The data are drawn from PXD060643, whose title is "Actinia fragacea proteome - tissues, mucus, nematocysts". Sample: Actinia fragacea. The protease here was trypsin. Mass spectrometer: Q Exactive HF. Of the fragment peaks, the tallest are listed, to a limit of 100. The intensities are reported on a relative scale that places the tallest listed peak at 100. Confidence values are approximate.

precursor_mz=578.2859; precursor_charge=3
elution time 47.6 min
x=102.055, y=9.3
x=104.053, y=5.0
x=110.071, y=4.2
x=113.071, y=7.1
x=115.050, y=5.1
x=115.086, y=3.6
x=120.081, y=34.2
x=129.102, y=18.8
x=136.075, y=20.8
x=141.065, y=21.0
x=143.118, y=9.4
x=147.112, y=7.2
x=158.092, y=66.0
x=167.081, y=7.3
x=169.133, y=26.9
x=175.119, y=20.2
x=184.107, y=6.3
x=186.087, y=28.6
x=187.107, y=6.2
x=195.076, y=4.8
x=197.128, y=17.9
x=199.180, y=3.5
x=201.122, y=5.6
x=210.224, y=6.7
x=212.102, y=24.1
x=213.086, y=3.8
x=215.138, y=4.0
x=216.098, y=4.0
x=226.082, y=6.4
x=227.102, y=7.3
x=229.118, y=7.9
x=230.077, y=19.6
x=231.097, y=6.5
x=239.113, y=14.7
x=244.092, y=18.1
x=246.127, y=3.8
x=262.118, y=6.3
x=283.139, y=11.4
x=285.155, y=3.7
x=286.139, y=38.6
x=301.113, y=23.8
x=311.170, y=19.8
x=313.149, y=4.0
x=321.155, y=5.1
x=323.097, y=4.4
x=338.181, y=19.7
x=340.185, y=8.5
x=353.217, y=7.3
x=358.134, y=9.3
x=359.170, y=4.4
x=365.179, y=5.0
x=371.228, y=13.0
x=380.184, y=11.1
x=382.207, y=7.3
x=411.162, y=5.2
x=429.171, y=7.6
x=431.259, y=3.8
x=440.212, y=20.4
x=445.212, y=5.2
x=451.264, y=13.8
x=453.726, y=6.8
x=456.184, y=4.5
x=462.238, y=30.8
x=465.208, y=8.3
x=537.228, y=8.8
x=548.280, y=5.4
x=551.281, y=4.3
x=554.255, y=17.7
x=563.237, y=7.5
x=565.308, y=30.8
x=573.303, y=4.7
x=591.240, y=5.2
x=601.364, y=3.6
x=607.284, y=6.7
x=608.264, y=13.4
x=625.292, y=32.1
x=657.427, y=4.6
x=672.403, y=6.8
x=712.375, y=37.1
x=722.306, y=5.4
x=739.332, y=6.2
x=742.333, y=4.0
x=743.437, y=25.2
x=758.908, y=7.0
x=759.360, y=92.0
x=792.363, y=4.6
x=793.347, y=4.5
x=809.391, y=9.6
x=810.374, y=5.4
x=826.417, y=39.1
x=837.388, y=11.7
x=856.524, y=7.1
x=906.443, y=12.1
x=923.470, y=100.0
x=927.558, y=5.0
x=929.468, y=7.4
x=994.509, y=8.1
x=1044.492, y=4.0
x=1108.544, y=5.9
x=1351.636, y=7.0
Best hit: NAPVNENAPNFNIYR
Probability correct: 50%
Close rivals: NAPVNENAPNFNLYR (confidence 50%)
Fragment annotation (top candidate): 102.055 -> immonium E; 120.081 -> immonium F; 136.075 -> immonium Y; 158.092 -> a2; 169.133 -> int. PV-CO; 175.119 -> y1; 184.107 -> int. PN-CO; 186.087 -> b2; 197.128 -> int. PV; 212.102 -> int. PN; 216.098 -> int. NE-CO; 226.082 -> int. NE-H2O; 244.092 -> int. NE; 262.118 -> int. NF; 283.139 -> b3; 311.170 -> int. PVN; 321.155 -> y2-NH3; 338.181 -> y2; 358.134 -> int. NEN; 359.170 -> int. PNF; 365.179 -> b4-NH3; 382.207 -> b4; 429.171 -> int. NENA; 440.212 -> int. PVNE; 451.264 -> y3; 453.726 -> y7-NH3++; 462.238 -> y7++; 548.280 -> y4-NH3; 554.255 -> int. PVNEN; 565.308 -> y4; 607.284 -> b6-H2O; 608.264 -> b6-NH3; 625.292 -> b6; 712.375 -> y5; 722.306 -> b7-NH3; 739.332 -> b7; 792.363 -> b8-H2O; 793.347 -> b8-NH3; 809.391 -> y6-NH3; 810.374 -> b8; 826.417 -> y6; 906.443 -> y7-NH3; 923.470 -> y7; 994.509 -> y8; 1108.544 -> y9; 1351.636 -> y11